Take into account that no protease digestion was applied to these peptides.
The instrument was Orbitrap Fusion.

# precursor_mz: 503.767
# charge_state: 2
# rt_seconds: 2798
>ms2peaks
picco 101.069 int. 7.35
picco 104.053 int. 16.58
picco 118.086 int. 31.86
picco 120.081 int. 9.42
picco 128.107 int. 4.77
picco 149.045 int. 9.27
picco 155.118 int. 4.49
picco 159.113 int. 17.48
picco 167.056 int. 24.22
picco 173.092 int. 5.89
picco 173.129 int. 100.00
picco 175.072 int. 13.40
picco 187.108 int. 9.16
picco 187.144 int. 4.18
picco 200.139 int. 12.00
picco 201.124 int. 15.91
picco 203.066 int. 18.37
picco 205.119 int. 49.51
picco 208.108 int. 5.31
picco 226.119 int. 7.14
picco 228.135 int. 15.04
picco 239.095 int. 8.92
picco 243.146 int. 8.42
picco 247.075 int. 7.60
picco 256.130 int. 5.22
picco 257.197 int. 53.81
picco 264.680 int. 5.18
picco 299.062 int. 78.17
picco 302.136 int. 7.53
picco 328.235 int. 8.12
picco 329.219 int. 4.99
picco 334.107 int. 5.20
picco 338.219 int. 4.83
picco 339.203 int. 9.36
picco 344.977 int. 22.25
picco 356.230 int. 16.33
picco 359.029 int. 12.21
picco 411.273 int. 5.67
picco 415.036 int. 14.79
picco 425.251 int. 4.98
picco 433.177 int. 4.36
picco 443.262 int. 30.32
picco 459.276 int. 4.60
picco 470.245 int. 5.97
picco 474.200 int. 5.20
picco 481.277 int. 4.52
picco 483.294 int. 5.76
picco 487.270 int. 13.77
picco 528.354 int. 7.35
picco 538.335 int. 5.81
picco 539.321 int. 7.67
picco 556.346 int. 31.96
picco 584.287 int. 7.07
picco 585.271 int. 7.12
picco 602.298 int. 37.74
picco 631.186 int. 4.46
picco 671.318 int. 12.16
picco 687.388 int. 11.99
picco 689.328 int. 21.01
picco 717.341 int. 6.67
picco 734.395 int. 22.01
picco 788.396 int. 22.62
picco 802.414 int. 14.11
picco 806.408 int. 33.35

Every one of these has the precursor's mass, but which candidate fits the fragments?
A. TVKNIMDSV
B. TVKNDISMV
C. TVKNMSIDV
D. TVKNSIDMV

A = TVKNIMDSV.

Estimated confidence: 99%
Explained peaks: immonium M at 104.053, y1 at 118.086, a2 at 173.129, int(DS-CO) at 175.072, y2-H2O at 187.108, int(NI-CO) at 200.139, b2 at 201.124, int(DS) at 203.066, y2 at 205.119, int(NI) at 228.135, int(KN) at 243.146, int(MD) at 247.075, y3-H2O at 302.136, b3 at 329.219, int(MDS) at 334.107, int(KNI) at 356.230, b4-H2O at 425.251, y4-H2O at 433.177, b4 at 443.262, int(NIMD) at 474.200, int(KNIM) at 487.270, a5 at 528.354, b5-H2O at 538.335, b5-NH3 at 539.321, b5 at 556.346, b6 at 687.388, y7-H2O at 788.396, b7 at 802.414, y7 at 806.408